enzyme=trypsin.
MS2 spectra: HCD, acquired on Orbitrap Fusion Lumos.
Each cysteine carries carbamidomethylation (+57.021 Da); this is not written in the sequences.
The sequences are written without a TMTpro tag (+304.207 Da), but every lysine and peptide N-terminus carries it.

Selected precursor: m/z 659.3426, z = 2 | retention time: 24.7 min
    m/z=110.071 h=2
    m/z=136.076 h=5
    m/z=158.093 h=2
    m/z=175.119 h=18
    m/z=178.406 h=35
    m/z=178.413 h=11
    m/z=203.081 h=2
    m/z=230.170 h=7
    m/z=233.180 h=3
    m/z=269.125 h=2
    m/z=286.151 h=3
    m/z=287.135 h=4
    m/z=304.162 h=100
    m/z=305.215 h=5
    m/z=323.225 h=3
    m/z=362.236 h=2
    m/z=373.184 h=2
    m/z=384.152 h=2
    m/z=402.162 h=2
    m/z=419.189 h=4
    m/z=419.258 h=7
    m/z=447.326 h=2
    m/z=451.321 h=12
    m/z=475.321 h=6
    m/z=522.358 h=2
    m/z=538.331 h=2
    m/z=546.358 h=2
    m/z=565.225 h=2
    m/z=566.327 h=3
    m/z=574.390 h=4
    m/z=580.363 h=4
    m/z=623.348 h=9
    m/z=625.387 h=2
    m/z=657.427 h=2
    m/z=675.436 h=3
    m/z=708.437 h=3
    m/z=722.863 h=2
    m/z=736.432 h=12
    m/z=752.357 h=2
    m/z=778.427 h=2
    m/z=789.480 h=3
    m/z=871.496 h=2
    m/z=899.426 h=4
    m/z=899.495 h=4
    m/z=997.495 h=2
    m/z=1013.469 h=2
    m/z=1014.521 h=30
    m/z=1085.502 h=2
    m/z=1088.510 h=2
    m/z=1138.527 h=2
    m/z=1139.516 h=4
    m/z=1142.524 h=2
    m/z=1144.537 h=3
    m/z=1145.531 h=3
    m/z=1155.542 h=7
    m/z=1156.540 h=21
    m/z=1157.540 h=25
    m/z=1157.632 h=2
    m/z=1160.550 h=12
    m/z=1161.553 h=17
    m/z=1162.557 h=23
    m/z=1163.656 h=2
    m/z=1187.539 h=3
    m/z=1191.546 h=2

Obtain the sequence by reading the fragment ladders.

The neutral mass calculated from the precursor m/z 659.3426 and charge 2+ is 1316.671 Da.

y series, read from the C-terminus, beginning at water plus a proton (19.018):
y1 175.119: +156.101 = R
y2 304.162: +129.043 = E
y3 419.189: +115.027 = perhaps D
y(n) 752.357: +333.168 = residues not identified by this step
y(n) 899.426: +147.069 = F
Delta mass, final y ion to intact peptide (MH+): 418.25 = N with the terminal +304.21

b series, N-terminal residue first, counted from a proton (1.007):
b1 419.258: +418.251 = N with the terminal +304.21
b2 566.327: +147.069 = F
b3 623.348: +57.021 = G
b4 736.432: +113.084 = L/I
b5 899.495: +163.063 = Y
b6 1014.521: +115.026 = perhaps D
From the final b ion to the full peptide (MH+, water subtracted): 285.15 = a gap, perhaps E + R, or V + W

That gives NFGLY[gap 115.026]ER; these steps do not settle the rest. Mass does not tell L from I, so L stands for either.

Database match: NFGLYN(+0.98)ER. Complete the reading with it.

The gap of 115.026 is N(+0.98), calculated 115.027.
Its calculated mass is 1316.669 Da, and the precursor gives 1316.671.

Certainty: secure
Fragment annotation: y1 +R (175.12), y2 +E (304.16), y3 +N(+0.98) (419.19), y6 +GLY (752.36), y7 +F (899.43), b1 +N (419.26), b2 +F (566.33), b3 +G (623.35), b4 +L (736.43), b5 +Y (899.50), b6 +N(+0.98) (1014.52), y1-NH3 (158.09), y2-H2O (286.15), y2-NH3 (287.14), y3-NH3 (402.16), y4-NH3 (565.23), b6-NH3 (997.50), a2 (538.33), a4 (708.44), a5 (871.50), immonium Y (136.08), cleaved tag (305.22)